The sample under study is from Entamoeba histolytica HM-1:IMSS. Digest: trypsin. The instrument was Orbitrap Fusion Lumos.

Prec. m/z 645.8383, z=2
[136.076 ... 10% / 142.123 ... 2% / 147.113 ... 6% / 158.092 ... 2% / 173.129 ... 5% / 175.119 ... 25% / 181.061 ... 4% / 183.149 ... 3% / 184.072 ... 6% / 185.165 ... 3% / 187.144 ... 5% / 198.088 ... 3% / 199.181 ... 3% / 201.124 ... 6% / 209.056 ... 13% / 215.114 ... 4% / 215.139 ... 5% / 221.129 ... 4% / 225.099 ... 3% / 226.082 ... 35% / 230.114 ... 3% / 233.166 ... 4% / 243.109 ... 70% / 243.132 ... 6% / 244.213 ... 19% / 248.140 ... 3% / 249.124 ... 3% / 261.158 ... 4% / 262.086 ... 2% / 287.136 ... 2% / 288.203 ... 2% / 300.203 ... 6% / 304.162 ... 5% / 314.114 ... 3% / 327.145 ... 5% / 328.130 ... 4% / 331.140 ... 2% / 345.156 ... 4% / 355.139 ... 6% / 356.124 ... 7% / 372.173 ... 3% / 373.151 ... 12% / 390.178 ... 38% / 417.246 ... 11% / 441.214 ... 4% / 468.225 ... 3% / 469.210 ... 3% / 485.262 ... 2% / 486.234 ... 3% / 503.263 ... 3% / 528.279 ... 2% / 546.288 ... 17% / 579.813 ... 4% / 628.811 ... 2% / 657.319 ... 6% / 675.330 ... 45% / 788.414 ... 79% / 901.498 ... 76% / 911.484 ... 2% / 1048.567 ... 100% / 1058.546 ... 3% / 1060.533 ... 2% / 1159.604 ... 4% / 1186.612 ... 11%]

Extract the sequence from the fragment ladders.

Precursor at m/z 645.8383 and 2+, hence neutral mass 1289.662 Da.

The y series is read from the C-terminus and starts from water plus a proton (19.018):
y1 175.119: +156.101 = R
y2 304.162: +129.043 = E
y3 417.246: +113.084 = L/I
y4 546.288: +129.042 = E
y5 675.330: +129.042 = E
y6 788.414: +113.084 = L/I
y7 901.498: +113.084 = L/I
y8 1048.567: +147.069 = F
Interval from the last y ion to the full peptide (MH+): 242.10 = perhaps N + Q (order unknown)

We read the b series from the N-terminus, starting from a proton (1.007):
b2 243.109: +242.102 = perhaps N + Q (order unknown)
b3 390.178: +147.069 = F
b4 503.263: +113.085 = L/I

Partial sequence: [gap 242.102]FLLEELER. Read L as L or I.

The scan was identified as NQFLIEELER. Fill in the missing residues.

NQ accounts for the 242.102 gap (calc. 242.102).
Total: 1289.662 Da calculated, 1289.662 Da from the precursor.

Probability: 99%
Identified fragments:
1048.567: y8
788.414: y6
901.498: y7
243.109: b2
675.330: y5
390.178: b3
226.082: b2-NH3
175.119: y1
546.288: y4
373.151: b3-NH3
417.246: y3
657.319: y5-H2O
243.132: internal-IE
215.139: internal-IE-CO
304.162: y2
261.158: internal-FL
233.166: internal-FL-CO
215.114: a2
1159.604: y9-NH3
579.813: y9-H2O^2
503.263: b4
486.234: b4-NH3
225.099: b2-H2O
485.262: internal-LIEE
287.136: y2-NH3
528.279: y4-H2O
158.092: y1-NH3